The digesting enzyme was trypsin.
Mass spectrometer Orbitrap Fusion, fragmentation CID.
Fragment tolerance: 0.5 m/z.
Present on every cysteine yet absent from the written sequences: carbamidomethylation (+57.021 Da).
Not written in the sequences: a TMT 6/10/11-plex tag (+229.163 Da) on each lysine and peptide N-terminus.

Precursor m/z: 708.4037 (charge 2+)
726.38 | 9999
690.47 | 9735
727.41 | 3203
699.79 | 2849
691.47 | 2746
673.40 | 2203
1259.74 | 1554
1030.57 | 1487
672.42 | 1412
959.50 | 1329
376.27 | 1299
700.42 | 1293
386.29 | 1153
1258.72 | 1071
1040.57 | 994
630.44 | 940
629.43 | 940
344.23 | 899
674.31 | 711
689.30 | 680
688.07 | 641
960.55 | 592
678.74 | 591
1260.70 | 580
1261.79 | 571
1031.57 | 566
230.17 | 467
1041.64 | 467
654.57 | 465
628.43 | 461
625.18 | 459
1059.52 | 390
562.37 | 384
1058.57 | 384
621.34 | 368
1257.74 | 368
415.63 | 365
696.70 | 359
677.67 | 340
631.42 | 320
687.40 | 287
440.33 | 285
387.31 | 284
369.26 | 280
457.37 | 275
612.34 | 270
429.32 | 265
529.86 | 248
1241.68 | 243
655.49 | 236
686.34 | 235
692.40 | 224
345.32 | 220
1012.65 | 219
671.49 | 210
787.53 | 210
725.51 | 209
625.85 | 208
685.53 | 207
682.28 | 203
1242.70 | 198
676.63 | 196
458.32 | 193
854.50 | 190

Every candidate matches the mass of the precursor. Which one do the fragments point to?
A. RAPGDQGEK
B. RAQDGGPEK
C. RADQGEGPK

RAPGDQGEK, candidate A. Ion types: b and y; matched: 11 for A, 7 for B and 8 for C.

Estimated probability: 98%
Peak assignments:
376.27  y1
562.37  y3
690.47  y4
959.50  y7
1030.57  y8
386.29  b1
457.37  b2
726.38  b5
854.50  b6
1040.57  b8
672.42  y4-H2O
673.40  y4-NH3
787.53  y5-H2O
440.33  b2-NH3
429.32  a2
387.31  b1 M+1
674.31  y4-NH3 M+1
691.47  y4 M+1
727.41  b5 M+1
960.55  y7 M+1
1031.57  y8 M+1
1041.64  b8 M+1